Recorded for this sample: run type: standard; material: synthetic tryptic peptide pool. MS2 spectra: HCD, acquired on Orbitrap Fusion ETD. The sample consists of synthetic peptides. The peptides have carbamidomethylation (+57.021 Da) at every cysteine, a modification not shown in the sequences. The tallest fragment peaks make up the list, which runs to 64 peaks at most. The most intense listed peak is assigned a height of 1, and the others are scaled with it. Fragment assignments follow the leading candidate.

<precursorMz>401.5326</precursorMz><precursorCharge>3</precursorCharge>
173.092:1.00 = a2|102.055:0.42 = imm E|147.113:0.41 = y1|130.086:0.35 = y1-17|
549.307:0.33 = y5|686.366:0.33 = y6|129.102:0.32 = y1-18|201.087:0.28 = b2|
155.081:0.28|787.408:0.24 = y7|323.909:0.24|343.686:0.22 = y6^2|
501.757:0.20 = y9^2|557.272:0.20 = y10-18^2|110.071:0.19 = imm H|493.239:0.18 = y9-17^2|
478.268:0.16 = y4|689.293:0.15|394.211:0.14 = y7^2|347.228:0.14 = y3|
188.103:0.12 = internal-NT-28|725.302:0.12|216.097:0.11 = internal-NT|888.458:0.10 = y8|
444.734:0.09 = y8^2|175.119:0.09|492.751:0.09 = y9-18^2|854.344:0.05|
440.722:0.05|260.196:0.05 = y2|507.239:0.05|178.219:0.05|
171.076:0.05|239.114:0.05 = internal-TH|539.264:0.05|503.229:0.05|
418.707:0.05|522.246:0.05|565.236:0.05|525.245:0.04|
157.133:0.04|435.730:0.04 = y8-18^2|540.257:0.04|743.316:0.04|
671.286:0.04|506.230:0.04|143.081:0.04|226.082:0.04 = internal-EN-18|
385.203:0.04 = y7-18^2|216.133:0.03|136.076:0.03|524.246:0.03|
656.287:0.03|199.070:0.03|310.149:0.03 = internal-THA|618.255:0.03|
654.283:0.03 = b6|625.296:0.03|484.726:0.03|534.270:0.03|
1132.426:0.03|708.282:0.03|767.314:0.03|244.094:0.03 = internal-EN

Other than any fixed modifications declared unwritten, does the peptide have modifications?
No, there is none to report.

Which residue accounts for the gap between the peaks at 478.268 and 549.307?
Peak-to-peak difference 71.039; matches alanine (A), residue mass 71.037.

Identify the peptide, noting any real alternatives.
{"AENTTHAMSIK": "confident"}

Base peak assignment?
Peak m/z 173.092 -> a2: the first 2 residues (AE), charge 1+, minus CO.

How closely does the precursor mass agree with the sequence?
Theoretical m/z = 401.5327, thus error = -0.1 ppm.

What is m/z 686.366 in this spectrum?
The ion y6 accounts for m/z 686.366: the last 6 residues (HAMSIK), charge 1+.

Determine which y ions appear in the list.
y1, y2, y3, y4, y5, y6, y7, y8 and y9.